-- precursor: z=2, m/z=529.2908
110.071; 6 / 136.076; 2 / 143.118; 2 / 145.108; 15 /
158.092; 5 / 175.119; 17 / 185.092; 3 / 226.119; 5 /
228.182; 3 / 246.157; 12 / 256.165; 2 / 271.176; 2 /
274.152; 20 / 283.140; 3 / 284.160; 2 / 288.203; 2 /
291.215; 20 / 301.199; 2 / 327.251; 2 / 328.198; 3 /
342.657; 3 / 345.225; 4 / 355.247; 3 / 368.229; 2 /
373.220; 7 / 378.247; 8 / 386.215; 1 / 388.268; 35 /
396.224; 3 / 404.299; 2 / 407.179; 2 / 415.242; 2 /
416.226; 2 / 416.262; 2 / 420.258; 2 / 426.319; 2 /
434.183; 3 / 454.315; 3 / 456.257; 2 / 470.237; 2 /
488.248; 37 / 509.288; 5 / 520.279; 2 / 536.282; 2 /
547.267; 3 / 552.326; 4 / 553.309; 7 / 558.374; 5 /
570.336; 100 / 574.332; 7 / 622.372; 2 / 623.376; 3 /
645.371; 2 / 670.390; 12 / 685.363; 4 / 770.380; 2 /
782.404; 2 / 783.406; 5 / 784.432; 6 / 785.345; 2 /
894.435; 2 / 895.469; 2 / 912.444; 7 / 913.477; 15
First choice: [iTRAQ4plex]-EVDPQGLR
Reliability: high
Alternatives: n/a
Precursor mass error: -1.4 ppm
Matched intensity: 57%
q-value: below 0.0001
Peaks accounted for:
* 145.108 = tag ion
* 158.092 = y1-17
* 175.119 = y1
* 226.119 = internal PQ
* 246.157 = a1
* 271.176 = y2-17
* 274.152 = b1
* 283.140 = internal PQG
* 288.203 = y2
* 328.198 = y3-17
* 345.225 = y3
* 373.220 = b2
* 396.224 = internal PQGL
* 456.257 = y4-17
* 470.237 = b3-18
* 488.248 = b3
* 553.309 = y5-17
* 570.336 = y5
* 685.363 = y6
* 770.380 = b6
* 784.432 = y7

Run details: The sample originates from Mus musculus. Sample conditions: material: sperm; itraq mix: Cmtm4 knockout and wild type. Digestion enzyme: trypsin. The experiment used Q Exactive as its mass spectrometer.